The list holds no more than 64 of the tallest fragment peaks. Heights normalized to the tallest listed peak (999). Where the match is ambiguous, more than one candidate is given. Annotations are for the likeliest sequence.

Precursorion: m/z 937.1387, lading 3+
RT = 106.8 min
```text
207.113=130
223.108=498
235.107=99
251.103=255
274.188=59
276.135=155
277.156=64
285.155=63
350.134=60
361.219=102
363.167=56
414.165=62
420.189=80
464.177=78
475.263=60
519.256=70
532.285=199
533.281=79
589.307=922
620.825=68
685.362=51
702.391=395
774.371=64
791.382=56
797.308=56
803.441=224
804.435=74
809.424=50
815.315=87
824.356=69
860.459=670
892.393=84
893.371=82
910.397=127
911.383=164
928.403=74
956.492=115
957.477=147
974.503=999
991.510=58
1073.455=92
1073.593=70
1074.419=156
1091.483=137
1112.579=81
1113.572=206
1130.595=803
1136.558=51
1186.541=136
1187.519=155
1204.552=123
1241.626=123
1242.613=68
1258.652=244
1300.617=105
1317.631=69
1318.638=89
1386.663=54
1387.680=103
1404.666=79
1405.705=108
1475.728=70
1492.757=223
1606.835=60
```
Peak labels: 274.19 y2; 361.22 y3; 475.26 y4; 532.29 y5; 589.31 y6; 702.39 y7; 803.44 y8; 860.46 y9; 974.50 y10; 1130.60 y12; 1258.65 y13; 1405.71 y14; 1492.76 y15; 251.10 b2; 414.17 b3; 815.32 b7; 928.40 b8; 1091.48 b9; 1204.55 b10; 1317.63 b11; 1404.67 b12; 685.36 y7-NH3; 956.49 y10-H2O; 957.48 y10-NH3; 1112.58 y12-H2O; 1113.57 y12-NH3; 1241.63 y13-NH3; 620.83 y13-H2O(2+); 1475.73 y15-NH3; 797.31 b7-H2O; 910.40 b8-H2O; 911.38 b8-NH3; 1073.46 b9-H2O; 1186.54 b10-H2O; 1187.52 b10-NH3; 1300.62 b11-NH3; 1386.66 b12-H2O; 223.11 a2; 207.11 int SF-CO; 235.11 int SF; 276.14 int FQ; 277.16 int LY; 285.16 int QGV; 350.13 int YGE; 363.17 int SFQ; 420.19 int SFQG; 464.18 int YGEN; 1318.64 b11 13C
Top candidate: SYYGENTLYLLSFQGVNGTLGGNSVR [good]
Formula: C125H189N33O41 | Calculated monoisotopic mass: 2808.3719 Da | Precursor error: +8.0 ppm | Matched intensity: 88% | Bond coverage: 19 of 25 | Protein match: Eukaryotic translation initiation factor 2A (YGR054W, P53235) | Protein positions: 261-286 | Measured neutral mass: 2808.394 Da

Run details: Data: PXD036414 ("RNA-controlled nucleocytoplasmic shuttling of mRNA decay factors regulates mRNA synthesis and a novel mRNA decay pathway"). The origin of the sample is Saccharomyces cerevisiae. Recorded for this sample: treatment: anti-FLAG pull-down (bait Xrn1-FLAG); extract: SDS-PAGE in-gel tryptic digest. Proteolysis: trypsin. MS2 spectra: HCD, acquired on Q Exactive.